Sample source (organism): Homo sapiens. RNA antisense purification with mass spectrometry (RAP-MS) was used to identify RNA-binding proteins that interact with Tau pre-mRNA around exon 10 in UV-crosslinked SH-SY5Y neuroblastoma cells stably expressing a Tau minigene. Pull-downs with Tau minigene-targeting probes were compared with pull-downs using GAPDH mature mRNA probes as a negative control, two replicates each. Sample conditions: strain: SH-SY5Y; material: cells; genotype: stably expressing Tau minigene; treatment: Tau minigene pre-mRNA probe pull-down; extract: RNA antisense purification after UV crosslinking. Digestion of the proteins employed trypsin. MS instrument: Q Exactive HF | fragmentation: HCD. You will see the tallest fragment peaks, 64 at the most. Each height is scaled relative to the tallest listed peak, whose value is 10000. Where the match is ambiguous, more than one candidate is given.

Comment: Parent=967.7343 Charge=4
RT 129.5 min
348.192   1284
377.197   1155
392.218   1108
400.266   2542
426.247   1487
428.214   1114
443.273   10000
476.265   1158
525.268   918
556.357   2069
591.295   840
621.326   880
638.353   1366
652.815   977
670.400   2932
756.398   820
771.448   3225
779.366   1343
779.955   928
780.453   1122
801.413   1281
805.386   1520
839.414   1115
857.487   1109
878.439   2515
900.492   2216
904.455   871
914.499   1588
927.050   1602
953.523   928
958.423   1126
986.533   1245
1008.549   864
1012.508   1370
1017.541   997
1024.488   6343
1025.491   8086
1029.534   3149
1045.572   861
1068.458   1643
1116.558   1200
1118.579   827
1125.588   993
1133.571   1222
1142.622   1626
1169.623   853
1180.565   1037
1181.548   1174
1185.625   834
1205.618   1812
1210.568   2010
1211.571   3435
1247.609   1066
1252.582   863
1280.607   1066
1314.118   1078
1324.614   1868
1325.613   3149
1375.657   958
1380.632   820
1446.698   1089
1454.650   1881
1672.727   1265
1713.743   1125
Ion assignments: 443.273 (y(3)), 556.357 (y(4)), 670.400 (y(5)), 771.448 (y(6)), 900.492 (y(7)), 1029.534 (y(8)), 1142.622 (y(9)), 428.214 (b(4)), 525.268 (b(5)), 638.353 (b(6)), 801.413 (b(7)), 914.499 (b(8)), 1116.558 (b(10)), 1247.609 (b(11)), 1375.657 (b(13)), 1446.698 (b(14)), 1314.118 (b(25) 2+), 426.247 (y(3)-NH3), 1012.508 (y(8)-NH3), 1125.588 (y(9)-NH3), 621.326 (b(6)-NH3)
Best hit: VVDNPIYLSDMGAALTGAESHELQDVLEETNIPK[Carbamyl]R
Reliability: very likely
Chemical formula: C166H267N45O59S
Theoretical neutral mass: 3866.8996 Da
Mass error: +2.2 ppm
Intensity explained: 38%
Bonds covered: 17 of 34
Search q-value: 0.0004